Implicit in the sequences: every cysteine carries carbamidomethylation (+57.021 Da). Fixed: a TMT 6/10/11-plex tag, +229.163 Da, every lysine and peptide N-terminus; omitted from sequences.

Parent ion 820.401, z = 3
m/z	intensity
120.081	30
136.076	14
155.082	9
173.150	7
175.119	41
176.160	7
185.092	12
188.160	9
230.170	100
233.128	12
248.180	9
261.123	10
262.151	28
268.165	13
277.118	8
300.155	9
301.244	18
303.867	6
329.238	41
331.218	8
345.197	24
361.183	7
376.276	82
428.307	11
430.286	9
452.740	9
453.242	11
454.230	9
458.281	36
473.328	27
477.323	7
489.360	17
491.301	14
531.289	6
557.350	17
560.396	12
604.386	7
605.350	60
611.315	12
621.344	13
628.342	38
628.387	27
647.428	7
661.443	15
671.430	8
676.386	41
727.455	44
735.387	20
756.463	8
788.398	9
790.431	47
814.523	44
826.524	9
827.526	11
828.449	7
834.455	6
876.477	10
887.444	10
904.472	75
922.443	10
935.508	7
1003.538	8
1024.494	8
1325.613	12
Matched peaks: {"175.119": "y1 +R", "361.183": "y3 +AD", "531.289": "y5 +GI", "628.342": "y6 +P", "922.443": "y8 +MY", "1325.613": "y13", "345.197": "b1 +D", "458.281": "b2 +L", "605.350": "b3 +F", "676.386": "b4 +A", "790.431": "b5 +N", "904.472": "b6 +N", "1003.538": "b7 +V", "611.315": "y6-NH3", "887.444": "b6-NH3", "430.286": "a2", "876.477": "a6", "268.165": "PGI internal", "300.155": "IAD internal", "454.230": "PGIAD internal", "120.081": "imm(F)", "136.076": "imm(Y)", "230.170": "intact tag"}
Interpretation: DLFANNVMSGGTTMYPGIADR [0.99]
Bond coverage: 13 of 20
Measured neutral mass: 2458.181 Da
Order taken from the database: S9-T13, M14-Y15, G17-I18, A19-D20

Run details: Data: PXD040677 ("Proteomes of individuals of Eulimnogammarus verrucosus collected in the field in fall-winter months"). Recorded for this sample: organism: Eulimnogammarus verrucosus; material: whole body; setting: lake littoral, field collected. Peptides were produced with trypsin as the protease. Mass spectrometer: Q Exactive HF. Where isotope peaks gave a fragment's charge, it was converted to its singly charged m/z.